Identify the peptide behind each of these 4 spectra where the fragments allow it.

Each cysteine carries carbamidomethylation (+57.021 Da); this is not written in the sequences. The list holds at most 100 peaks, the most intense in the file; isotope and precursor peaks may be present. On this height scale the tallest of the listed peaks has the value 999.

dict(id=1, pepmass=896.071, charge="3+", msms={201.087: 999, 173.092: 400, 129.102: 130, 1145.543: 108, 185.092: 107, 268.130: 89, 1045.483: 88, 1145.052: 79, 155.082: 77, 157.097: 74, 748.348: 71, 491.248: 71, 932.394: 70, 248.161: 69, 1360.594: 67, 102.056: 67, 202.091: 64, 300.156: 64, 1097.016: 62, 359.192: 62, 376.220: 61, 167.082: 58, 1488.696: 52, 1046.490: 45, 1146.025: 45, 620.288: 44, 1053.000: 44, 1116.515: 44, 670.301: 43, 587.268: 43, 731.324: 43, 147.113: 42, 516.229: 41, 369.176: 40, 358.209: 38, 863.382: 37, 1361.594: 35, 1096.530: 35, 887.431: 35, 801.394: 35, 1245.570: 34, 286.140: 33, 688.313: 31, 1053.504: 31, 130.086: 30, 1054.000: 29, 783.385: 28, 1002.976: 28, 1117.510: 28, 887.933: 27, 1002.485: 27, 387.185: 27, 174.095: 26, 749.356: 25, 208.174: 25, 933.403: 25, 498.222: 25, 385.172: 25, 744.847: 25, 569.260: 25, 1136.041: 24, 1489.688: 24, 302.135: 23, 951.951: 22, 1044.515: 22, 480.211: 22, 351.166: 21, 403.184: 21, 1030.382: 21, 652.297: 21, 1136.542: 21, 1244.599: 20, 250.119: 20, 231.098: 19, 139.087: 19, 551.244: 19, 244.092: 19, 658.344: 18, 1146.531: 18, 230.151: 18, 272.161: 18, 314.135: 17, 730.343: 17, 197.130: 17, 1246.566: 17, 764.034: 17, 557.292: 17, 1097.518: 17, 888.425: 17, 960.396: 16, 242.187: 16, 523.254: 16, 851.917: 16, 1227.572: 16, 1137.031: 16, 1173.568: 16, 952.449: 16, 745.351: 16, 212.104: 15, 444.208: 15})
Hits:
1. AEVPSTTEATLKDEALS(ph)DQEDQTK (0.99)
Measured neutral mass: 2685.191 Da
Annotation: 102.056 imm. E | 129.102 y1-H2O | 130.086 y1-NH3 | 147.113 y1 | 157.097 PS-CO internal | 167.082 PS-H2O internal | 173.092 a2 | 174.095 a2 isotope | 185.092 PS internal | 197.130 VP internal | 201.087 b2 | 202.091 b2 isotope | 230.151 y2-H2O | 231.098 TE internal | 242.187 LK internal | 244.092 DQ internal | 248.161 y2 | 268.130 PST-H2O internal | 272.161 a3 | 286.140 PST internal | 300.156 b3 | 302.135 y5-NH3++ | 358.209 y3-H2O | 359.192 y3-NH3 | 376.220 y3 | 387.185 PSTT internal | 403.184 TTEA internal | 444.208 KDEA internal | 491.248 y4 | 516.229 PSTTE internal | 587.268 PSTTEA internal | 620.288 y5 | 730.343 y6-H2O | 731.324 y6-NH3 | 744.847 y13-H3PO4++ | 745.351 y13-H3PO4++ isotope | 748.348 y6 | 749.356 y6 isotope | 801.394 y14-H3PO4++ | 851.917 y15-H3PO4++ | 863.382 y7 | 887.431 y16-H3PO4++ | 887.933 y16-H3PO4++ isotope | 932.394 y8-H3PO4 | 933.403 y8-H3PO4 isotope | 951.951 y17-H3PO4++ | 952.449 y17-H3PO4++ isotope | 1002.485 y18-H3PO4++ | 1030.382 y8 | 1045.483 y9-H3PO4 | 1046.490 y9-H3PO4 isotope | 1053.000 y19-H3PO4++ | 1053.504 y19-H3PO4++ isotope | 1054.000 y19-H3PO4++ 2nd isotope | 1116.515 y10-H3PO4 | 1117.510 y10-H3PO4 isotope | 1145.052 y21-H3PO4++ | 1245.570 y11-H3PO4 | 1246.566 y11-H3PO4 isotope | 1360.594 y12-H3PO4 | 1361.594 y12-H3PO4 isotope | 1488.696 y13-H3PO4 | 1489.688 y13-H3PO4 isotope

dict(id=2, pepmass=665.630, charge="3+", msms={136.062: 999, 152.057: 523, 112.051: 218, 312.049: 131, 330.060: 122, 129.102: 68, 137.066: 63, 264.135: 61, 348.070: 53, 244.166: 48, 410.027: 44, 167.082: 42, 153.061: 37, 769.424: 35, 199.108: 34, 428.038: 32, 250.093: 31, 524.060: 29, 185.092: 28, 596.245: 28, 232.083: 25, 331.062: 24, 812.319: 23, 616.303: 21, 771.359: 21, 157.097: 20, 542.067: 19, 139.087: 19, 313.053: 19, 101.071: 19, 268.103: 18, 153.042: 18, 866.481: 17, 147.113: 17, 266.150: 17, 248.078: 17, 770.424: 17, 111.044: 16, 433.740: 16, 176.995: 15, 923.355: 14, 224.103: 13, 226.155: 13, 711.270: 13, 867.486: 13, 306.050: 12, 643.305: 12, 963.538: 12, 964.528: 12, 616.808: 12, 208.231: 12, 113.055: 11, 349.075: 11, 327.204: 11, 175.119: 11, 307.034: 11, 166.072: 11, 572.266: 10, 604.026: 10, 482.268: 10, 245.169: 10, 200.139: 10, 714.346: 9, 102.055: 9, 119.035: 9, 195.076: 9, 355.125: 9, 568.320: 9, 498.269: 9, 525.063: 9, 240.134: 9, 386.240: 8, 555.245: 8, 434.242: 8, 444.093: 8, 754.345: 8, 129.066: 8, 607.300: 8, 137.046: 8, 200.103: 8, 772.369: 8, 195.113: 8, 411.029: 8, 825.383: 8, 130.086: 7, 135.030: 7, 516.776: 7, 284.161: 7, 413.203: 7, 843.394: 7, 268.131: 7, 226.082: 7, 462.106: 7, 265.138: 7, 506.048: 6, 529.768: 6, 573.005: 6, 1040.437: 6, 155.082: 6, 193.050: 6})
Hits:
1. AKEDQAQPSVETDGNT(ph)PK (0.90)
Measured neutral mass: 1993.868 Da
Annotation: 101.071 imm. Q | 102.055 imm. E | 129.102 y1-H2O | 130.086 y1-NH3 | 147.113 y1 | 200.139 b2 | 226.155 y2-H2O | 244.166 y2 | 245.169 y2 isotope | 327.204 y3-H3PO4 | 498.269 y5-H3PO4 | 555.245 b5-NH3 | 572.266 b5 | 596.245 y5 | 643.305 b6 | 711.270 y6 | 714.346 y7-H3PO4 | 771.359 b7 | 772.369 b7 isotope | 812.319 y7 | 923.355 y8-H2O | 1040.437 y9

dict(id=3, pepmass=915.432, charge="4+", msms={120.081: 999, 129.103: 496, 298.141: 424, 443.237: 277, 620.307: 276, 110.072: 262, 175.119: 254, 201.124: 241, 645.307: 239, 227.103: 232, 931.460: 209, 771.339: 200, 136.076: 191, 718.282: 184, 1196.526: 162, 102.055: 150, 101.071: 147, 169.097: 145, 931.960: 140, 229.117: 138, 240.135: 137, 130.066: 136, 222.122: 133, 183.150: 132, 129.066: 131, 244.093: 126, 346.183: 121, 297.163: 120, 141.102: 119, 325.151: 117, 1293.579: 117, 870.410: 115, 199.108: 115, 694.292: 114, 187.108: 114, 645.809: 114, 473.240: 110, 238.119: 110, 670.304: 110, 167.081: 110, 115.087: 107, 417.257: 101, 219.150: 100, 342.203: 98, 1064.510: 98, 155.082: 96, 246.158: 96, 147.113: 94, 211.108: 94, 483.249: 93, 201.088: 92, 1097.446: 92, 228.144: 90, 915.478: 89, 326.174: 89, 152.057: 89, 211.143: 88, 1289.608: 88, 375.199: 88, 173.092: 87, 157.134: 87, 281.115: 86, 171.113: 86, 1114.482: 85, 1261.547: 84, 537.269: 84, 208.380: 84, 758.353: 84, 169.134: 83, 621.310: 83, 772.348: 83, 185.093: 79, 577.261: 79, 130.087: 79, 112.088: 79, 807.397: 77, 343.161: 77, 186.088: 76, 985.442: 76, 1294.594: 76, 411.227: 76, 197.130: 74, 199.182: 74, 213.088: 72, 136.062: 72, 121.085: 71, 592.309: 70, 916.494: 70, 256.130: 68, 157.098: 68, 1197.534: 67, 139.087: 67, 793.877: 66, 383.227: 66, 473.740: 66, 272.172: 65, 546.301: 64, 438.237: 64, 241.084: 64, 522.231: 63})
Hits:
1. RAS(ph)WHPLDQTDPEALPSASLLNDEQNFEGGRK (0.99)
Measured neutral mass: 3657.699 Da
Annotation: 101.071 imm. Q | 102.055 imm. E | 110.072 imm. H | 112.088 imm. R-NH3 | 120.081 imm. F | 121.085 imm. F isotope | 129.103 y1-H2O | 130.087 y1-NH3 | 147.113 y1 | 228.144 b2 | 238.119 PSA-H2O internal | 244.093 EGG internal | 256.130 PSA internal | 297.163 b3-H3PO4 | 298.141 PEA internal | 326.174 PLD internal | 343.161 LND internal | 411.227 PEAL internal | 417.257 y4 | 473.240 b8-H3PO4++ | 473.740 b8-H3PO4++ isotope | 483.249 b4-H3PO4 | 522.231 b8++ | 537.269 b9-H3PO4++ | 546.301 y5 | 620.307 b5-H3PO4 | 621.310 b5-H3PO4 isotope | 645.307 b11-H3PO4++ | 645.809 b11-H3PO4++ isotope | 670.304 PLDQTD internal | 694.292 b11++ | 718.282 b5 | 758.353 b13-H3PO4++ | 793.877 b14-H3PO4++ | 931.460 y17++ | 931.960 y17++ isotope | 1064.510 y9 | 1289.608 b11-H3PO4 | 1293.579 y11

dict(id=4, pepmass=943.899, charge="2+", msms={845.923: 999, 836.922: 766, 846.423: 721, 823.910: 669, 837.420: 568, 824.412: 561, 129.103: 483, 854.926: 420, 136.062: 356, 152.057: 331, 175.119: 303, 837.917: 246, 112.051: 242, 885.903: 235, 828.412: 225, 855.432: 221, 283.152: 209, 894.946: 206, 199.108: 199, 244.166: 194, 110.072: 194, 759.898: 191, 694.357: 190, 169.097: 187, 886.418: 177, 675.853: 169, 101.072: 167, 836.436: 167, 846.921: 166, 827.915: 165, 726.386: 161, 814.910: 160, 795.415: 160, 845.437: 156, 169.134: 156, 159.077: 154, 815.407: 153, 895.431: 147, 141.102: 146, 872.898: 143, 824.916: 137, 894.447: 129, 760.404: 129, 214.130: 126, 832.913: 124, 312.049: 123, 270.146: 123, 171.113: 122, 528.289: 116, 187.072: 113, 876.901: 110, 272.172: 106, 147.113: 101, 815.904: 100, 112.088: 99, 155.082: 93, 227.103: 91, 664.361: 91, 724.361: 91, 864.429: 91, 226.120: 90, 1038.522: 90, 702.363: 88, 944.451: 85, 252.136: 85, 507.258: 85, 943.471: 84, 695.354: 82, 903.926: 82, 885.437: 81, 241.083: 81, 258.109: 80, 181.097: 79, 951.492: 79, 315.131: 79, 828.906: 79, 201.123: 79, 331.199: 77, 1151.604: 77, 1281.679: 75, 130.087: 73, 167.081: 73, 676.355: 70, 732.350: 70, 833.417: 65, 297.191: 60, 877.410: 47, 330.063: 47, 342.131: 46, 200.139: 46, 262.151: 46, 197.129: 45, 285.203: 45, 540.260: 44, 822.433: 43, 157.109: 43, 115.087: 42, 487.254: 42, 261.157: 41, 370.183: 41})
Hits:
1. RGS(ph)STS(ph)LSSAETLTSSR (0.35)
2. RGS(ph)ST(ph)SLSSAETLTSSR (0.15)
3. RGSS(ph)TS(ph)LSSAETLTSSR (0.10)
4. RGSS(ph)T(ph)SLSSAETLTSSR (0.05)
5. something unlisted (0.35)
These differ only in where the modification sits.
Measured neutral mass: 1885.783 Da
Annotation, taking the likeliest candidate: 112.088 imm. R-NH3 | 157.109 y1-H2O | 175.119 y1 | 214.130 b2 | 262.151 y2 | 283.152 b3-H3PO4 | 370.183 b4-H3PO4 | 664.361 y6 | 864.429 y8 | 951.492 y9 | 1038.522 y10 | 1151.604 y11

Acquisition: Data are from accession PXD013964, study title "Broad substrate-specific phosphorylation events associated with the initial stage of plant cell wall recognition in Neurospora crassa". The sample was prepared from Neurospora crassa. The proteins underwent trypsin digestion. Spectrometer: Q Exactive.